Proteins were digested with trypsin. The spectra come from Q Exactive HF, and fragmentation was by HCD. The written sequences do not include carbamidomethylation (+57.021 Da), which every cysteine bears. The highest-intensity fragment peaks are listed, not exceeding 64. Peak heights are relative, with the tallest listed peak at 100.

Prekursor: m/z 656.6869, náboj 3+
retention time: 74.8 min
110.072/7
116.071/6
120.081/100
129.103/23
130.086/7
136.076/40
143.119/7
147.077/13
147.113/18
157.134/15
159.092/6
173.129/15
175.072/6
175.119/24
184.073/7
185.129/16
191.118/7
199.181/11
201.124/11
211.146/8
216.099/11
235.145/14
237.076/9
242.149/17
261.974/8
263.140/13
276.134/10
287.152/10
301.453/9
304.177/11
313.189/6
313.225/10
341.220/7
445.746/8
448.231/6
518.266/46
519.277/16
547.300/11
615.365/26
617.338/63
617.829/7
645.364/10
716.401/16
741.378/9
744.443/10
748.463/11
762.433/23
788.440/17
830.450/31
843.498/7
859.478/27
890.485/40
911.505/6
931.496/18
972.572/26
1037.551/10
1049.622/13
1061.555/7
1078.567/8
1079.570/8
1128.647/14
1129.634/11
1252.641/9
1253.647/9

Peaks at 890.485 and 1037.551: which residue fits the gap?
Between the peaks lies a gap of 147.066, matching phenylalanine (F), for which the residue mass is 147.068.

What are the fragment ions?
175.119 = y1 | 518.266 = y5 | 617.338 = y6 | 716.401 = y7 | 830.450 = y8 | 931.496 = y9 | 1078.567 = y10 | 304.177 = b2 | 615.365 = b5 | 762.433 = b6 | 890.485 = b7 | 445.746 = b7 2+ | 1037.551 = b8 | 519.277 = b8 2+ | 1252.641 = b10 | 1061.555 = y10-NH3 | 287.152 = b2-NH3 | 617.829 = b10-H2O 2+ | 216.099 = TN internal | 276.134 = FQ internal | 313.189 = NVV internal | 120.081 = Imm-F | 1079.570 = y10 13C | 1253.647 = b10 13C

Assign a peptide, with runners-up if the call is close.
FRPTIFQFTNVVSNAAR
Match confidence: confident, 99%

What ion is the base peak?
m/z 120.081 is due to Imm-F, that is, the immonium ion of phenylalanine.

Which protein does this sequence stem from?
Isochorismatase domain-containing protein 2 (isoc2, A0JME6), residues 23 to 39.

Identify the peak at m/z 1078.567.
At m/z 1078.567: y10, corresponding to the last 10 residues (FTNVVSNAAR), charge 1+.

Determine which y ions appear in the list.
y1, y5, y6, y7, y8, y9 and y10.